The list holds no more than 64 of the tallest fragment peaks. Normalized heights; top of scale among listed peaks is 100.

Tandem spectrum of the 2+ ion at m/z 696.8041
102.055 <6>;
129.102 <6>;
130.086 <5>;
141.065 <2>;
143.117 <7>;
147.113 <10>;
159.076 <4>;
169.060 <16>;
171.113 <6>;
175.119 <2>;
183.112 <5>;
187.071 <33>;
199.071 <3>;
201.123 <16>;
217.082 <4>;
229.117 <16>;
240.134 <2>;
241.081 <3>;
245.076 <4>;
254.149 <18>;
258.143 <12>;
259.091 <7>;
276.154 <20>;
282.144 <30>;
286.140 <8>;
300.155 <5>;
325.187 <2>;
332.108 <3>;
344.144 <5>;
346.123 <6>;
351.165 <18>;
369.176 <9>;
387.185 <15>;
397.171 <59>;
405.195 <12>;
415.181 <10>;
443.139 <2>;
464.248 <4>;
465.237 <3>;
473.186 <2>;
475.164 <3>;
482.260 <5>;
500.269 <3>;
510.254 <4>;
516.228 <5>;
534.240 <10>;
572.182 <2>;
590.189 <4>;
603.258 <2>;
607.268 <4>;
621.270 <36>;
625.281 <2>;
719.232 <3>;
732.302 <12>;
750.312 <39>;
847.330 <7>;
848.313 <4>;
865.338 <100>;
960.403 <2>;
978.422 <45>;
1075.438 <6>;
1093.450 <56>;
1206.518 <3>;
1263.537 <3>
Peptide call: EGLDLDESEEEK [high]
Modifications: none
Molecular formula: C56H89N13O28
Error: -0.3 ppm
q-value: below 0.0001
From protein: Histidine kinase/HSP90-like ATPase domain-containing protein (CHLRE_09g386750v5, A8J1U1)
Species: Chlamydomonas reinhardtii
Observed mass: 1391.594 Da
Order taken from the database: E1-G2
Matched peaks: 147.113: y1 +K | 276.154: y2 +E | 405.195: y3 +E | 534.240: y4 +E | 621.270: y5 +S | 750.312: y6 +E | 865.338: y7 +D | 978.422: y8 +L | 1093.450: y9 +D | 187.071: b2 +EG | 300.155: b3 +L | 415.181: b4 +D | 129.102: y1-H2O | 130.086: y1-NH3 | 258.143: y2-H2O | 387.185: y3-H2O | 516.228: y4-H2O | 603.258: y5-H2O | 732.302: y6-H2O | 847.330: y7-H2O | 848.313: y7-NH3 | 960.403: y8-H2O | 1075.438: y9-H2O | 169.060: b2-H2O | 282.144: b3-H2O | 397.171: b4-H2O | 510.254: b5-H2O | 625.281: b6-H2O | 102.055: a1 | 159.076: a2 | 143.117: int GL-CO | 171.113: int GL | 199.071: int ES-H2O | 201.123: int LD-CO | 217.082: int ES | 229.117: int LD | 241.081: int EE-H2O | 245.076: int DE | 259.091: int EE | 286.140: int GLD | 332.108: int DES | 344.144: int DLD | 346.123: int ESE | 473.186: int DLDE | 475.164: int ESEE

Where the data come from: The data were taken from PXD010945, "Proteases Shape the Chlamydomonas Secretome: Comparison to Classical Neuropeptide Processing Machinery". Derived from Chlamydomonas reinhardtii. Conditions of this sample: material: soluble secretome of mating gametes; extract: SDS-PAGE gel slice, tryptic digest. Digested with trypsin. Run on Orbitrap Fusion.